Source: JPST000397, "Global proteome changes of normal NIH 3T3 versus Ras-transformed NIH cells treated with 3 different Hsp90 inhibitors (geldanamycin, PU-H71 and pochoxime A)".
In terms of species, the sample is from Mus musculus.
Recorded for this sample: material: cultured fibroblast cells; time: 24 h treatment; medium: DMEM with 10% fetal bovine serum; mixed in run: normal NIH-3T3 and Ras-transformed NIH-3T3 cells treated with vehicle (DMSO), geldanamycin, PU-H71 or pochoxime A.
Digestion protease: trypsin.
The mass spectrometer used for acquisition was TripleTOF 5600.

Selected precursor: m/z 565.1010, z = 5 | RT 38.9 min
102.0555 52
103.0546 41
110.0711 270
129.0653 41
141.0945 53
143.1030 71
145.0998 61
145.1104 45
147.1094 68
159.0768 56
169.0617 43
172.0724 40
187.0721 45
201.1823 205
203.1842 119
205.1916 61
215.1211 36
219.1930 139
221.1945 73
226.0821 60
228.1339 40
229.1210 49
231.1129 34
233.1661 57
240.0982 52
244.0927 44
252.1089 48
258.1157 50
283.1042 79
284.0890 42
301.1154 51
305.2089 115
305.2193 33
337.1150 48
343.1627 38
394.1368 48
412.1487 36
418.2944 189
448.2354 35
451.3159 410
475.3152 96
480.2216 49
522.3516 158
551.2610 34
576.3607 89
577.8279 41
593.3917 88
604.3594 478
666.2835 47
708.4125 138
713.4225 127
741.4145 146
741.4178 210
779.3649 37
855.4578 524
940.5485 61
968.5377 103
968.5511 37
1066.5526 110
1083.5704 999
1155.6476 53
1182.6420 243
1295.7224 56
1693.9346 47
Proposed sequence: [iTRAQ8plex]-LGEHNIDVLEGGEQFIDAEK[iTRAQ8plex] (0.98)
Modified residues: an iTRAQ 8-plex tag on the N-terminus and an iTRAQ 8-plex tag on K20
Elemental formula: C110[13C]14H197N31[15N]2O41
Calculated monoisotopic mass: 2820.4755 Da
Share of listed intensity explained: 63%
Observed mass: 2820.469 Da
Order not shown by the fragments: E10-E13, Q14-E19
Interpreted peaks: {"102.06": "imm E", "110.07": "imm H", "159.08": "internal-GE-CO", "169.06": "internal-GE-H2O", "187.07": "internal-GE", "226.08": "internal-EGG-H2O", "228.13": "internal-NI", "244.09": "internal-EGG", "252.11": "internal-HN", "343.16": "internal-NID", "418.29": "b1", "451.32": "y1", "475.32": "b2", "480.22": "internal-HNID", "576.36": "a3", "577.83": "y7++", "604.36": "b3", "713.42": "a4", "741.42": "b4", "855.46": "b5", "940.55": "a6", "968.55": "b6", "1066.55": "b7-NH3", "1083.57": "b7", "1182.64": "b8", "1295.72": "b9"}